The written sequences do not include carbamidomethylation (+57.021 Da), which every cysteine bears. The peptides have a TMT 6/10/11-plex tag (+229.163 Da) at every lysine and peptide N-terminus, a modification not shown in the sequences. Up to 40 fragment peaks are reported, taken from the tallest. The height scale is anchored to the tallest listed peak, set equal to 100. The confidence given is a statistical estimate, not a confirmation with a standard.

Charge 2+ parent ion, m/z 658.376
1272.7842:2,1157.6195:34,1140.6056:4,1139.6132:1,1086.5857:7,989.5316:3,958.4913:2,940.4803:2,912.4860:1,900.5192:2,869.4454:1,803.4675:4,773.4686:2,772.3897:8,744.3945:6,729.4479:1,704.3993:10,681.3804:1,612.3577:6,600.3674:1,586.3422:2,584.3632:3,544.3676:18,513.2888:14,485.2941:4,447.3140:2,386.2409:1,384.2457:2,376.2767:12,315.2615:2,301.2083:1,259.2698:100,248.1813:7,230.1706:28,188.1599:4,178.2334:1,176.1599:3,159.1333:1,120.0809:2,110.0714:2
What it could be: {"PGEVCPAK": "99%"}
Formula: C52[13C]8H100N12[15N]2O16S
Theoretical neutral mass: 1314.7372 Da
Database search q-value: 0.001
Species: Bacillus subtilis
Specificity: one end was not made by the enzyme
Order not shown by the fragments: none
Peaks accounted for:
* 376.2767 = y_1
* 447.3140 = y_2
* 544.3676 = y_3
* 704.3993 = y_4
* 803.4675 = y_5
* 989.5316 = y_7
* 384.2457 = b_2
* 513.2888 = b_3
* 612.3577 = b_4
* 772.3897 = b_5
* 869.4454 = b_6
* 940.4803 = b_7
* 485.2941 = a_3
* 584.3632 = a_4
* 744.3945 = a_5
* 912.4860 = a_7
* 230.1706 = whole tag

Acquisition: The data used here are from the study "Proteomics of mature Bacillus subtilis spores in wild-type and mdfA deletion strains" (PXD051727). The sample was sourced from Bacillus subtilis PY79. Recorded for this sample: strain: PY79; material: mature spores; extract: high pH reversed-phase peptide fraction; fraction: 4. Digest: trypsin. The spectra were recorded on Orbitrap Fusion.